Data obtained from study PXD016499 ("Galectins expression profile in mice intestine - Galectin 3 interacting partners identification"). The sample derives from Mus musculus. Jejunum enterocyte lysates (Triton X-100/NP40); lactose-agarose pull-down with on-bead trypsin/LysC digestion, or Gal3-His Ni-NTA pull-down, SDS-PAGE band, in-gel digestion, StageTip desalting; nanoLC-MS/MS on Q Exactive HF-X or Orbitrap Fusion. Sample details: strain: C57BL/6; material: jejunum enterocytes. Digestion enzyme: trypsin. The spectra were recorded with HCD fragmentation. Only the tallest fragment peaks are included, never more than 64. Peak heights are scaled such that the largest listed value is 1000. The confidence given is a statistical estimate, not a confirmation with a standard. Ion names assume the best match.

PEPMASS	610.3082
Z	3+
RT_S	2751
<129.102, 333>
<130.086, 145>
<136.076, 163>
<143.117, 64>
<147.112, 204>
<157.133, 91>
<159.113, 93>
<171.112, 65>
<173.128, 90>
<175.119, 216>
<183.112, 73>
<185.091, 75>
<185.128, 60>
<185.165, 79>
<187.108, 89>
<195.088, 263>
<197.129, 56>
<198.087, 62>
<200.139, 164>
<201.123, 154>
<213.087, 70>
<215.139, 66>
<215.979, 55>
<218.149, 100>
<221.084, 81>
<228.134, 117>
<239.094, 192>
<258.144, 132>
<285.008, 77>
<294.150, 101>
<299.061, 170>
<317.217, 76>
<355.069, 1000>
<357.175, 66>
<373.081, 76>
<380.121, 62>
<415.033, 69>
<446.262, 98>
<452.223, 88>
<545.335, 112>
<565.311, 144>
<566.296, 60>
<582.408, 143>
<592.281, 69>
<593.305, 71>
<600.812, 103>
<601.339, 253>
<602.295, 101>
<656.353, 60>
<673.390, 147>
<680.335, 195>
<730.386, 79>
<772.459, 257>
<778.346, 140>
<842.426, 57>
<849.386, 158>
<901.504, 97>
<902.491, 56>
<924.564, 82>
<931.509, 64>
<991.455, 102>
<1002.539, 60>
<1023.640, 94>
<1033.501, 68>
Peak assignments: 129.102 y1-H2O; 130.086 y1-NH3; 147.112 y1; 159.113 y3++; 195.088 b2; 200.139 y2-H2O; 201.123 y2-NH3; 218.149 y2; 258.144 int(VTG); 294.150 b3; 317.217 y3; 357.175 int(EVQ); 446.262 y4; 452.223 b5; 545.335 y5; 565.311 b6; 566.296 y10-H2O++; 656.353 y6-NH3; 673.390 y6; 680.335 b7; 772.459 y7; 901.504 y8; 1002.539 y9
Proposed peptide: GHVTGIDM(+15.99)TEVQVEVAK
Confidence: 99%
Modified residues: oxidation on M8 | Mass error: -0.5 ppm | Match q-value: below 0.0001 | Protein's organism: Mus musculus | Neutral mass: 1827.903 Da